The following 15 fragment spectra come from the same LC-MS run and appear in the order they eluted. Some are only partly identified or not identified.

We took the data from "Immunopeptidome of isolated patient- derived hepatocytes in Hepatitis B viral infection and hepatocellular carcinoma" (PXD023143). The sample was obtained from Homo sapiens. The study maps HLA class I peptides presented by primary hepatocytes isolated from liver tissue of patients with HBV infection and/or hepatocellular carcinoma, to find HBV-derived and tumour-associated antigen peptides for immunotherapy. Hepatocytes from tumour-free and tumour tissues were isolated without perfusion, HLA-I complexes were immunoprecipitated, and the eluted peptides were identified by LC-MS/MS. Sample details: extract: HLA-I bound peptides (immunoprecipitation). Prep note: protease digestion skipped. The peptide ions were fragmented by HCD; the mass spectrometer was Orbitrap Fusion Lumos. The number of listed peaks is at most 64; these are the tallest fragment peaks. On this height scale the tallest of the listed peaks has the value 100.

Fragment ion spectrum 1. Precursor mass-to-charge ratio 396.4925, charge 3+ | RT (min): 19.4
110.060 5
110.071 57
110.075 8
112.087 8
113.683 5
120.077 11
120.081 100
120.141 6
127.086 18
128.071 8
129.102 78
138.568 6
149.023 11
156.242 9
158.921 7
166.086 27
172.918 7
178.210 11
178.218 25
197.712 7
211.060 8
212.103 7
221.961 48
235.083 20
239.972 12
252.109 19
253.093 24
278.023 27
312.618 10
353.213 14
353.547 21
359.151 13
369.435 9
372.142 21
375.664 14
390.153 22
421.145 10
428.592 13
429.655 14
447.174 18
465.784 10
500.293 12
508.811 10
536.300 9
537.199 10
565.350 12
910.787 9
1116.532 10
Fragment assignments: -
First choice: not identified

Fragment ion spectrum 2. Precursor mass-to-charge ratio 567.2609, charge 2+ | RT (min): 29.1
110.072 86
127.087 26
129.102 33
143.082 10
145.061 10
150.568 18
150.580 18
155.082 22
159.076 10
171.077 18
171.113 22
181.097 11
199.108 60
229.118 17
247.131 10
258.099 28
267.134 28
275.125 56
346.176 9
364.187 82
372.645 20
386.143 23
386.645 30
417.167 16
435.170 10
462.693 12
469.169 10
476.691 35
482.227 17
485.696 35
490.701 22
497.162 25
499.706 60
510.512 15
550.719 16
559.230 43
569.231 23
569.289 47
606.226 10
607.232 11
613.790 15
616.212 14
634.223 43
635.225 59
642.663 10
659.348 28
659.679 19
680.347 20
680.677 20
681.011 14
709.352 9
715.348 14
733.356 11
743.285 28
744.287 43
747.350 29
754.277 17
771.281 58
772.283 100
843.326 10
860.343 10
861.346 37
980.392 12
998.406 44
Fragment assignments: -
First choice: no confident match

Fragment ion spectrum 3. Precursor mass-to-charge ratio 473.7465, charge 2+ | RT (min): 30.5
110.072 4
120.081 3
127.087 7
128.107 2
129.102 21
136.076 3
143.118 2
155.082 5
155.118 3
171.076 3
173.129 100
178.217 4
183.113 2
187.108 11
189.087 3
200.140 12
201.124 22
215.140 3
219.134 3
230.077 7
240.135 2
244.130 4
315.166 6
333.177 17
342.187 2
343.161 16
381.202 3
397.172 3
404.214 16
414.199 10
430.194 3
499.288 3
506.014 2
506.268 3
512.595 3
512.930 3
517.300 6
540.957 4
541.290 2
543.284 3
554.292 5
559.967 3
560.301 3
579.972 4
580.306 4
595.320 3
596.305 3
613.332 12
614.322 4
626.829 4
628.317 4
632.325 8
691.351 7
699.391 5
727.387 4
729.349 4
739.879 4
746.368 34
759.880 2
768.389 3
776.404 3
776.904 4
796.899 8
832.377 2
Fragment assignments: -
First choice: no reliable match

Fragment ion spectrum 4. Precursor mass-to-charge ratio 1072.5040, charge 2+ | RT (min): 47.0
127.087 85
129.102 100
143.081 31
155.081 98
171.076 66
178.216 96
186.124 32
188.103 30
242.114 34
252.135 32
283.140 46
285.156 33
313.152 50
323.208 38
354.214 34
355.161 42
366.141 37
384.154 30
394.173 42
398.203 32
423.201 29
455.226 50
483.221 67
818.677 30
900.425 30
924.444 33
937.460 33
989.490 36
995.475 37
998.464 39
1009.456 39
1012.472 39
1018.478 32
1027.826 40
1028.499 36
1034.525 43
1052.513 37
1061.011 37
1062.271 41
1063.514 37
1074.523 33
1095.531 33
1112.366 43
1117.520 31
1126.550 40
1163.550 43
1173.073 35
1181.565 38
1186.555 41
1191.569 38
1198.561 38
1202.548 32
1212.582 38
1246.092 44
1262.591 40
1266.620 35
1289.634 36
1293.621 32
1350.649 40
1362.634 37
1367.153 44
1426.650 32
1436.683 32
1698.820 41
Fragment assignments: -
First choice: unknown

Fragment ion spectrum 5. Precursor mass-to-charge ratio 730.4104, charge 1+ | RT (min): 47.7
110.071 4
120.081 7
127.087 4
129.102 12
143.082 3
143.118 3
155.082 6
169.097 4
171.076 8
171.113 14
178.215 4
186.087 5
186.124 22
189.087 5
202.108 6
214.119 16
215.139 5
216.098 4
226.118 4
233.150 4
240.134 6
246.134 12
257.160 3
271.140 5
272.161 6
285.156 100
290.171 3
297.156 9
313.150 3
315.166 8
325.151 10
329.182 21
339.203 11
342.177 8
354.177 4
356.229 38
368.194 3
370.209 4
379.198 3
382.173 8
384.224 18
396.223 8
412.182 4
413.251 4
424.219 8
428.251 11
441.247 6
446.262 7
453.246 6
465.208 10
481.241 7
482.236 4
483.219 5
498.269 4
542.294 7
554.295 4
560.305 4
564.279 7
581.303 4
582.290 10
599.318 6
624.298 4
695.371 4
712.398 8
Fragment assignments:
m/z 233.150: y2
m/z 290.171: y3
m/z 446.262: y5
m/z 560.305: y6
m/z 171.113: b2
m/z 285.156: b3
m/z 384.224: b4
m/z 441.247: b5
m/z 498.269: b6
m/z 599.318: b7
m/z 215.139: y2-H2O
m/z 272.161: y3-H2O
m/z 329.182: y4-H2O
m/z 428.251: y5-H2O
m/z 542.294: y6-H2O
m/z 424.219: b5-NH3
m/z 481.241: b6-NH3
m/z 581.303: b7-H2O
m/z 582.290: b7-NH3
m/z 143.118: a2
m/z 257.160: a3
m/z 356.229: a4
m/z 413.251: a5
m/z 712.398: parent-H2O
m/z 186.087: int. AN
m/z 186.124: int. NV-CO
m/z 214.119: int. NV
m/z 216.098: int. GGT
m/z 271.140: int. NVG
m/z 315.166: int. VGGT
m/z 342.177: int. ANVG
First choice: VANVGGTL
Posterior probability: 0.95
Elemental formula: C31H55N9O11

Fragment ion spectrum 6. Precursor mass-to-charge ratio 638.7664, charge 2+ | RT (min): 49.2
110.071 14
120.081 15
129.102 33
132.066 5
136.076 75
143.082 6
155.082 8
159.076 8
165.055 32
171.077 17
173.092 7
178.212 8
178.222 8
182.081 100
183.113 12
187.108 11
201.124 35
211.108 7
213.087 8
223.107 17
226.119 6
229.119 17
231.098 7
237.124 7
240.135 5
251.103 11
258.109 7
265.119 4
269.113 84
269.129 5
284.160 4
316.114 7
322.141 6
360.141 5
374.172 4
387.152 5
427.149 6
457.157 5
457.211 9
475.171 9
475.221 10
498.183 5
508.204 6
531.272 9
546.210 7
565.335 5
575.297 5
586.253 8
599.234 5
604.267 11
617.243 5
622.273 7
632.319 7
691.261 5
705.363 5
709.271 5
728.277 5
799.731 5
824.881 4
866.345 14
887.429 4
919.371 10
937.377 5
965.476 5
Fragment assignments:
m/z 182.081: y1
m/z 269.113: y2
m/z 229.119: b2
m/z 622.273: b5
m/z 866.345: b7
m/z 937.377: b8
m/z 251.103: y2-H2O
m/z 322.141: y3-H2O
m/z 508.204: y5-H2O
m/z 211.108: b2-H2O
m/z 374.172: b3-H2O
m/z 475.221: b4-H2O
m/z 604.267: b5-H2O
m/z 919.371: b8-H2O
m/z 201.124: a2
m/z 143.082: int. AA
m/z 159.076: int. AS
m/z 213.087: int. TE-H2O
m/z 231.098: int. TE
m/z 237.124: int. YT-CO
m/z 258.109: int. DAA
m/z 265.119: int. YT
m/z 316.114: int. EDA
m/z 360.141: int. TEE
m/z 387.152: int. EDAA
m/z 475.171: int. TEED
m/z 136.076: imm(Y)
First choice: EVYTEEDAASY
Posterior probability: 0.98
Elemental formula: C55H77N11O24

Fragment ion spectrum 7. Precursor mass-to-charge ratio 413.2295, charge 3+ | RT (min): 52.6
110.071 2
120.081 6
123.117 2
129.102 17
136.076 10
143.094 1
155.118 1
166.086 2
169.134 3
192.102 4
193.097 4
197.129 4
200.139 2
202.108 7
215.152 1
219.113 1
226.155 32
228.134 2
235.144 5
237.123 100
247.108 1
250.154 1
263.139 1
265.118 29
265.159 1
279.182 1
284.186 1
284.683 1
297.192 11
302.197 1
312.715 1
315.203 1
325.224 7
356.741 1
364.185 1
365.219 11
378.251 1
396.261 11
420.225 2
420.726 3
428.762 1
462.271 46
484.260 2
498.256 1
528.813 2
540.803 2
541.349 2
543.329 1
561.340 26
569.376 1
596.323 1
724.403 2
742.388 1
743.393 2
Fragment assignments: -
First choice: no confident match

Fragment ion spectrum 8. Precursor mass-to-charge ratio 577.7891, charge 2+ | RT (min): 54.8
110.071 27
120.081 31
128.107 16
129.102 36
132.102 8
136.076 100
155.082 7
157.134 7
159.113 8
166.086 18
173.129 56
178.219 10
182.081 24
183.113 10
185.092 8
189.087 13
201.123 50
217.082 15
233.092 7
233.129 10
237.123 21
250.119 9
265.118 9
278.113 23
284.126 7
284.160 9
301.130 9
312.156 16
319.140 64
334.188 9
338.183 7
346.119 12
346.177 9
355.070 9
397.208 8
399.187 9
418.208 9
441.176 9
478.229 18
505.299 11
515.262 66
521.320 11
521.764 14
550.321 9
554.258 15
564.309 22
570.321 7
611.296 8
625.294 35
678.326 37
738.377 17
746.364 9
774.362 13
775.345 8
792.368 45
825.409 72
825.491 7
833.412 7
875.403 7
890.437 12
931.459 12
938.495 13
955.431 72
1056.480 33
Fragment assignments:
m/z 182.081: y1
m/z 338.183: y2
m/z 554.258: y4
m/z 625.294: y5
m/z 738.377: y6
m/z 825.409: y7
m/z 938.495: y8
m/z 217.082: b2
m/z 312.156: b3-H2O
m/z 399.187: b4-H2O
m/z 189.087: a2
m/z 136.076: imm(Y)
First choice: DTISLASERY
Posterior probability: 0.99
Elemental formula: C49H79N13O19
Likely also present: VTYNYPVHY (2+, m/z 578.28): b2 201.123, y2 319.140, y3 418.208, b4 478.229, y4 515.262, y5 678.326, y6 792.368, y7 955.431, y8 1056.480

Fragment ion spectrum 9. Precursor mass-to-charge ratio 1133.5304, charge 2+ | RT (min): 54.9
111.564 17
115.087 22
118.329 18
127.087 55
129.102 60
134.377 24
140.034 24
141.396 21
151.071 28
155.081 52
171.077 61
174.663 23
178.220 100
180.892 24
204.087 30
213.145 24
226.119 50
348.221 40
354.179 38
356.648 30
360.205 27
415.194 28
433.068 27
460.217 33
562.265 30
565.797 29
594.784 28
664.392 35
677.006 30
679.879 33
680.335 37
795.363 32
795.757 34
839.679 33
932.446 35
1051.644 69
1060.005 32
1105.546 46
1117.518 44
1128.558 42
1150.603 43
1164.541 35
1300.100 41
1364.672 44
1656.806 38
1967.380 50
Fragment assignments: -
First choice: no reliable match

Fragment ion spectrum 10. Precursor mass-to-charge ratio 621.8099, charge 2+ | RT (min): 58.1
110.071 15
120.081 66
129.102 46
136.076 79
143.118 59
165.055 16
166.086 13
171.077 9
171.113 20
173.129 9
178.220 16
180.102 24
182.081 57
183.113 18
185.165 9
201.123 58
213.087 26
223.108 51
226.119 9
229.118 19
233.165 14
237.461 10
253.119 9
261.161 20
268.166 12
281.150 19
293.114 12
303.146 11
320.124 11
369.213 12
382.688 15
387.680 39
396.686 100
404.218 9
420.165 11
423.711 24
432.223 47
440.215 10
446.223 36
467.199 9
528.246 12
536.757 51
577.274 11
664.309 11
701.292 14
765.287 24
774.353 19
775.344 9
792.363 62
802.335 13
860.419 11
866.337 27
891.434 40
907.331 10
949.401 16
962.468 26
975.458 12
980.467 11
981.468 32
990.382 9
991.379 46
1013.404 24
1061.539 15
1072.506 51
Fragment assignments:
m/z 182.081: y1
m/z 281.150: y2
m/z 860.419: y7
m/z 975.458: y8
m/z 1072.506: y9
m/z 536.757: y9^2
m/z 171.113: b2
m/z 268.166: b3
m/z 962.468: b9
m/z 1061.539: b10
m/z 528.246: y9-NH3^2
m/z 143.118: a2
m/z 440.215: int. PDLN
m/z 467.199: int. NHSQ
m/z 577.274: int. PDLNH
m/z 664.309: int. PDLNHS
m/z 110.071: imm(H)
m/z 136.076: imm(Y)
First choice: GLPDLNHSQVY
Posterior probability: 0.80
Runners-up: PDLNHSQVYAV (prob. 0.10)
More than one peptide fits the precursor and some of the fragments.

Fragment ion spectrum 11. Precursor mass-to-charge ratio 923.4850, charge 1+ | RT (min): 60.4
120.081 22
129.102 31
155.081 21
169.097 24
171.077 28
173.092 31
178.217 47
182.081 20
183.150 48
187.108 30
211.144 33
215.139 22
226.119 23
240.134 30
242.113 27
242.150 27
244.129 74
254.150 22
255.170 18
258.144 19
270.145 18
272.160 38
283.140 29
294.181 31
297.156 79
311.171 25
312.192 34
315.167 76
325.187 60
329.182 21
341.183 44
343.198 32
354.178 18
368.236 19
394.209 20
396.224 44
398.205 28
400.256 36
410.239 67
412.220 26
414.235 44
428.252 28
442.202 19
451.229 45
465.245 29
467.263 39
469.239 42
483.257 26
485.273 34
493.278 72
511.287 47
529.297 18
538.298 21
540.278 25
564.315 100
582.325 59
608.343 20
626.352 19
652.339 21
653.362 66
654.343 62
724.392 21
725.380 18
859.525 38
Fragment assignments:
m/z 182.081: y1
m/z 187.108: b2
m/z 258.144: b3
m/z 315.167: b4
m/z 428.252: b5
m/z 529.297: b6
m/z 410.239: b5-H2O
m/z 511.287: b6-H2O
m/z 582.325: b7-H2O
m/z 653.362: b8-H2O
m/z 724.392: b9-H2O
m/z 400.256: a5
First choice: SVAGLTAAAY
Posterior probability: 0.98
Elemental formula: C41H66N10O14

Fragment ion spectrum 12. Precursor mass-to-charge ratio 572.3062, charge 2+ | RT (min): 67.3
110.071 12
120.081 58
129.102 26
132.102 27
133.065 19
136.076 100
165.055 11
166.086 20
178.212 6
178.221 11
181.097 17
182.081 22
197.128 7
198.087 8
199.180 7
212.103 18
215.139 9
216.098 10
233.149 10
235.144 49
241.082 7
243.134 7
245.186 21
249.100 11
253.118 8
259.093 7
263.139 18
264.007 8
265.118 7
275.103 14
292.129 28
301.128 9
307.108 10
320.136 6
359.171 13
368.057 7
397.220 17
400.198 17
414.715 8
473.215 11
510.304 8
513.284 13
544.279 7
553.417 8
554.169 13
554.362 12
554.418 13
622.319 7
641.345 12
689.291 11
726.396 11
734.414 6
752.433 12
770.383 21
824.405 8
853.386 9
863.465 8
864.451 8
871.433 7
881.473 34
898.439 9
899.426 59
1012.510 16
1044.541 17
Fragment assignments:
m/z 132.102: y1
m/z 397.220: y3
m/z 510.304: y4
m/z 752.433: y6
m/z 881.473: y7
m/z 1044.541: y8
m/z 263.139: b2
m/z 1012.510: b8
m/z 243.134: y2-NH3
m/z 734.414: y6-H2O
m/z 863.465: y7-H2O
m/z 864.451: y7-NH3
m/z 235.144: a2
m/z 110.071: imm(H)
m/z 136.076: imm(Y)
First choice: VYEEILHQI
Posterior probability: 0.70
Runners-up: YHVLQEELI (prob. 0.30)
More than one peptide fits the precursor and some of the fragments.

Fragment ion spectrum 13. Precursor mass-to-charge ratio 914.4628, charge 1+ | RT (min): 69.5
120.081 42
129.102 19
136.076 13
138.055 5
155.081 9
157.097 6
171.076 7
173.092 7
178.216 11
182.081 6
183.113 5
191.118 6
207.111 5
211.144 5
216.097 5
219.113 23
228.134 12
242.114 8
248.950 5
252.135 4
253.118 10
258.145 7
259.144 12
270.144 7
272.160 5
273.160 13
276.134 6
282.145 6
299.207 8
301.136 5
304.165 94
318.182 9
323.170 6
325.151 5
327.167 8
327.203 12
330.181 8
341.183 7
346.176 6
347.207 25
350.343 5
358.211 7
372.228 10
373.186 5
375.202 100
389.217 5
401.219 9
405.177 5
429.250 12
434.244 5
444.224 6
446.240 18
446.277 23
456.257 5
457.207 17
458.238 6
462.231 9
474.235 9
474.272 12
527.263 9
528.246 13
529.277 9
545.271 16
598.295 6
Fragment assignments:
m/z 182.081: y1
m/z 253.118: y2
m/z 157.097: b2
m/z 304.165: b3
m/z 375.202: b4
m/z 474.272: b5
m/z 456.257: b5-H2O
m/z 129.102: a2
m/z 347.207: a4
m/z 446.277: a5
m/z 258.145: int. AVS
m/z 318.182: int. VFA
m/z 120.081: imm(F)
m/z 136.076: imm(Y)
First choice: GVFAVSTAY
Posterior probability: 0.90
Elemental formula: C43H63N9O13

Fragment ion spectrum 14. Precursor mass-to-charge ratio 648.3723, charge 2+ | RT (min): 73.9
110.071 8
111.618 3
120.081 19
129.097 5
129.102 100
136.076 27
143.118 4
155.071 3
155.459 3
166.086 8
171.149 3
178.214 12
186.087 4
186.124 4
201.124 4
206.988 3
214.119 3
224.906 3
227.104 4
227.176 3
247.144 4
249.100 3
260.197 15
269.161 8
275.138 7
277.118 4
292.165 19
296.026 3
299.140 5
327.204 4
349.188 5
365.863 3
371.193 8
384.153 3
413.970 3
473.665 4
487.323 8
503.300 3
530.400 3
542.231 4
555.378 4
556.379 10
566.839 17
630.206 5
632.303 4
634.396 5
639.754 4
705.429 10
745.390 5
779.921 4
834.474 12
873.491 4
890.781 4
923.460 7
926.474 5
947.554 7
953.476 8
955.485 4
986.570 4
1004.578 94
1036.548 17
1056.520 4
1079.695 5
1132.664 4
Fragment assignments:
m/z 260.197: y2
m/z 487.323: y5
m/z 634.396: y6
m/z 705.429: y7
m/z 834.474: y8
m/z 947.554: y9
m/z 1004.578: y10
m/z 1132.664: y11
m/z 566.839: y11^2
m/z 292.165: b2
m/z 349.188: b3
m/z 923.460: b9
m/z 1036.548: b10
m/z 986.570: y10-H2O
m/z 275.138: b2-NH3
m/z 186.124: int. KG
m/z 371.193: int. GLEA
m/z 120.081: imm(F)
m/z 136.076: imm(Y)
First choice: YKGLEAFGGLKL
Posterior probability: 0.99
Elemental formula: C62H98N14O16

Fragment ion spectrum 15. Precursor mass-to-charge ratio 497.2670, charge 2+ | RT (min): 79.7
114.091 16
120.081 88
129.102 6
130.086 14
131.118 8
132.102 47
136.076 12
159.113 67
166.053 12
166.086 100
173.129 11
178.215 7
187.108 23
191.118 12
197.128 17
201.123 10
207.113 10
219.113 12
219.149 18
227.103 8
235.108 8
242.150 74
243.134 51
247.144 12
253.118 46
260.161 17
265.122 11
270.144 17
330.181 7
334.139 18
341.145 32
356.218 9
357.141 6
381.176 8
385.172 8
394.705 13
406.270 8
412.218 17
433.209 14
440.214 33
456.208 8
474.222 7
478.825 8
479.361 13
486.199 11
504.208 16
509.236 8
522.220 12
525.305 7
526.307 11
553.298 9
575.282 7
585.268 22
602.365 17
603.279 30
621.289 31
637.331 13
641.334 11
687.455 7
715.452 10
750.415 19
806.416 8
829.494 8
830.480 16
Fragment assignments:
m/z 132.102: y1
m/z 260.161: y2
m/z 219.113: b2
m/z 334.139: b3
m/z 522.220: b5
m/z 621.289: b6
m/z 114.091: y1-H2O
m/z 242.150: y2-H2O
m/z 243.134: y2-NH3
m/z 356.218: y3-NH3
m/z 504.208: b5-H2O
m/z 603.279: b6-H2O
m/z 191.118: a2
m/z 120.081: imm(F)
First choice: FADSTVLQL
Posterior probability: 0.95
Elemental formula: C45H72N10O15